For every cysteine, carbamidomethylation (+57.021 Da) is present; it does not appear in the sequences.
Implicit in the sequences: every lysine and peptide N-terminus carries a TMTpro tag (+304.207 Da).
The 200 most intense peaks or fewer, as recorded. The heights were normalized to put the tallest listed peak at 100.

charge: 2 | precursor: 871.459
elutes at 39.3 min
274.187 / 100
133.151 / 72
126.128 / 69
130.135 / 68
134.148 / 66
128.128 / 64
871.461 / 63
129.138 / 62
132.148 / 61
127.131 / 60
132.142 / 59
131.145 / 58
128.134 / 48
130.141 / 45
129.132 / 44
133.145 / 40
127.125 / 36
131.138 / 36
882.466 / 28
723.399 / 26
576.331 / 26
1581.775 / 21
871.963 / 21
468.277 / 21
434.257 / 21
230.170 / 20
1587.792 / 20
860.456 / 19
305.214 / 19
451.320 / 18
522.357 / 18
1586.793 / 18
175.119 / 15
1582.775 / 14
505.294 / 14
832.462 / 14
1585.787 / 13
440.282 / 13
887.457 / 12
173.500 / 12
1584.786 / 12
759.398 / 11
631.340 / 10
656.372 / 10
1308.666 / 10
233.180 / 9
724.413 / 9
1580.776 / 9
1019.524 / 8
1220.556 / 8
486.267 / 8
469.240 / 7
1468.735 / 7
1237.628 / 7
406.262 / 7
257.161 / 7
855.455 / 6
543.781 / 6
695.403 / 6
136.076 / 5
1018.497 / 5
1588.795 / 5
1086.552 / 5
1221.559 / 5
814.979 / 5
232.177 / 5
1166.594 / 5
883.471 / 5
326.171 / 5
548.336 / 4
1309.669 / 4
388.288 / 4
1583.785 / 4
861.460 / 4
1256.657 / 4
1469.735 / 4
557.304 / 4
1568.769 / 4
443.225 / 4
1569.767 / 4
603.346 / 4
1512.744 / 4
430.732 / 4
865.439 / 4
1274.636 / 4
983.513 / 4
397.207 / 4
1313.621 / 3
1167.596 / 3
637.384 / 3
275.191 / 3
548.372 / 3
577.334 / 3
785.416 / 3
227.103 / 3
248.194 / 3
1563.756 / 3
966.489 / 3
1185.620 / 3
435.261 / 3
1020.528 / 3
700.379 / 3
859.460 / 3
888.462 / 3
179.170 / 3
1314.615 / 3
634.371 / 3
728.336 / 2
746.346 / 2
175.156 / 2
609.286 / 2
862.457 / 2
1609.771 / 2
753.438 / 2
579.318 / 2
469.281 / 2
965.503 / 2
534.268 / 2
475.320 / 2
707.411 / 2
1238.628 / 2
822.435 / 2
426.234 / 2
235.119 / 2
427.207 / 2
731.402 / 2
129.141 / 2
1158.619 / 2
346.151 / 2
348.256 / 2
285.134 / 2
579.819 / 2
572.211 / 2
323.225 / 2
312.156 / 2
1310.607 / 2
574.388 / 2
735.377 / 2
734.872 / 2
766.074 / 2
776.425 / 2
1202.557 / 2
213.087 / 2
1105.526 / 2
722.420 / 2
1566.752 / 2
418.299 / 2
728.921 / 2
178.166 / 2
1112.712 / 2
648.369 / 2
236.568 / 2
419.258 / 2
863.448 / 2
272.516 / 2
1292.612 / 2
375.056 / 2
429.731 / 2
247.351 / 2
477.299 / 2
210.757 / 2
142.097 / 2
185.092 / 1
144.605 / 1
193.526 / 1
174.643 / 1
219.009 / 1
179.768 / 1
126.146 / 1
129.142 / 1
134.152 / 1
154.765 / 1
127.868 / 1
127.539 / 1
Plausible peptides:
#1 EAAFHPEVAPDVR, 0.99
PTMs: only the fixed ones | Elemental formula: C72[13C]7H121N19[15N]2O23 | Calculated monoisotopic mass: 1740.9120 Da | Bond coverage: 11 of 12 | Neutral mass: 1740.903 Da | Order not fixed by the main ion series: P10-D11
Peak labels: reporter (126.128) | reporter (127.125) | reporter (127.131) | reporter (128.128) | reporter (128.134) | reporter (129.132) | reporter (129.138) | reporter (129.141) | reporter (129.142) | reporter (130.135) | reporter (130.141) | reporter (131.138) | reporter (131.145) | reporter (132.142) | reporter (132.148) | reporter (133.145) | reporter (133.151) | reporter (134.148) | reporter (134.152) | y1 (175.119) | internal PD-CO (185.092) | internal PD (213.087) | internal PE (227.103) | internal HP (235.119) | y2-NH3 (257.161) | y2 (274.187) | y2 13C (275.191) | internal FH (285.134) | whole tag (305.214) | internal PDV (312.156) | internal PEV (326.171) | internal PEVA (397.207) | a1 (406.262) | internal AAFH (427.207) | b1 (434.257) | b1 13C (435.261) | y4-NH3 (469.240) | a2 (477.299) | y4 (486.267) | b2 (505.294) | b7++ (543.781) | a3 (548.336) | y5 (557.304) | b3 (576.331) | b3 13C (577.334) | internal PEVAPD (609.286) | y6 (656.372) | a4 (695.403) | b4 (723.399) | b11++ (734.872) | b11++ 13C (735.377) | y7 (785.416) | a5 (832.462) | b5 (860.456) | b5 13C (861.460) | b5 13C2 (862.457) | y8-NH3 (865.439) | p++ (871.461) | p++ 13C (871.963) | y8 (882.466) | y8 13C (883.471) | y9 (1019.524) | y9 13C (1020.528) | b7 (1086.552) | y10 (1166.594) | y10 13C (1167.596) | b8 (1185.620) | y11 (1237.628) | y11 13C (1238.628) | b9 (1256.657) | y12 (1308.666) | y12 13C (1309.669) | b11 (1468.735) | b11 13C (1469.735)

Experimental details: This sample is of Rattus norvegicus origin. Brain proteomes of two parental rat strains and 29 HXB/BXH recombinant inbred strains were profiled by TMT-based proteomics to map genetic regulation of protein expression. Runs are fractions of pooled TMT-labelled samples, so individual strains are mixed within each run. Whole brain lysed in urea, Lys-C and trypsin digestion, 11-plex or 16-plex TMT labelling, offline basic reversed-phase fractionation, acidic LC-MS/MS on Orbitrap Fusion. Experimental condition: material: whole brain. The enzyme used for digestion was trypsin. These are HCD spectra acquired on Orbitrap Fusion.